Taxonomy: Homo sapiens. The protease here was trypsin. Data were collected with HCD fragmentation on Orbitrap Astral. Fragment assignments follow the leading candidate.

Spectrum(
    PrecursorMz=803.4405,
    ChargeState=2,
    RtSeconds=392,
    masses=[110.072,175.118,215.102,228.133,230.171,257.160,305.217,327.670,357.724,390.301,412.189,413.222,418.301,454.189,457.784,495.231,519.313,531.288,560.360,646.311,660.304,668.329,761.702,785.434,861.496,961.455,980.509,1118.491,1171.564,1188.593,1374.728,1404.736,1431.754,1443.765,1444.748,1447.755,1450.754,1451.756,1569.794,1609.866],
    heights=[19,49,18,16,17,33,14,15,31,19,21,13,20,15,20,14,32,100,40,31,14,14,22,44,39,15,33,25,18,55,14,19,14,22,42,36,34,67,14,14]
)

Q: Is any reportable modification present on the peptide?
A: Modified: yes (a TMTpro tag on the N-terminus).

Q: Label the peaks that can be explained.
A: 175.118: y1, 531.288: y4, 646.311: y5, 961.455: y8, 1188.593: y10, 418.301: b1, 861.496: b5, 1431.754: b10, 257.160: y2-NH3, 1171.564: y10-NH3, 390.301: a1

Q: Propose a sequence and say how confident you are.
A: (+304.21)-LNISEVDEQVR
Confidence: near certain

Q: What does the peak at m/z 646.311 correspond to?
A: The peak at m/z 646.311 is y5: the last 5 residues (DEQVR), charge 1+.

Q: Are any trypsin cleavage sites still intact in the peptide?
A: None were missed.

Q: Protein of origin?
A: AMP deaminase 3 (AMPD3, Q01432), residues 8 to 18.